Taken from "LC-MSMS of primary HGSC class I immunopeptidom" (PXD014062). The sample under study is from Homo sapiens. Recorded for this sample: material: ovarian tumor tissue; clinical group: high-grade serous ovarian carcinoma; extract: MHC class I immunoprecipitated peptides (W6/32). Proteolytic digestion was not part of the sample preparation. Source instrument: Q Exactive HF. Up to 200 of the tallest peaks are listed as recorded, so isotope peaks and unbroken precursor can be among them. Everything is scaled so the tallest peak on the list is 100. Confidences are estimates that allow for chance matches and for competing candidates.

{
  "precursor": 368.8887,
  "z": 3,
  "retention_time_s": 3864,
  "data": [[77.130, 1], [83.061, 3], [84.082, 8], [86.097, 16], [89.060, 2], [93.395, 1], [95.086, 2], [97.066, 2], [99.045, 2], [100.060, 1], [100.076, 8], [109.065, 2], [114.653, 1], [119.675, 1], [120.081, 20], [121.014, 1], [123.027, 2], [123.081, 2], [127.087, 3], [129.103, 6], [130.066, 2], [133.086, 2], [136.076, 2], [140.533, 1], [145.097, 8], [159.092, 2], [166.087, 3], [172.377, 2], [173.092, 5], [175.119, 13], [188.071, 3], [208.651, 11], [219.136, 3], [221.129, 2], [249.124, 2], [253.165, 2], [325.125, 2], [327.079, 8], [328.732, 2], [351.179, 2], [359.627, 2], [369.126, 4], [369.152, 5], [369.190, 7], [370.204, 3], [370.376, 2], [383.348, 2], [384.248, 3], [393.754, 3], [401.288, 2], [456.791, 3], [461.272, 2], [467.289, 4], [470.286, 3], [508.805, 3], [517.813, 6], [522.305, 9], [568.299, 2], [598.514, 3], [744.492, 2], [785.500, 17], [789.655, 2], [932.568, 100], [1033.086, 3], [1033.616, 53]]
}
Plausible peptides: {"ATFERVLLR": "99%"}
Modifications: none; Formula: C50H85N15O13; Calculated mass: 1103.6451 Da; Precursor error: -0.8 ppm; Matched intensity: 60%; Cleavages seen: 6 of 8; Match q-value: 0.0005; Source protein: Guanylate cyclase soluble subunit alpha-2 (GUCY1A2, P33402)
Explained peaks: 175.119 -> y1, 401.288 -> y3, 328.732 -> y5++, 785.500 -> y6, 932.568 -> y7, 1033.616 -> y8, 173.092 -> b2, 384.248 -> y6-H2O++, 145.097 -> a2, 221.129 -> internal-TF-CO, 249.124 -> internal-TF, 86.097 -> L/I immonium, 120.081 -> F immonium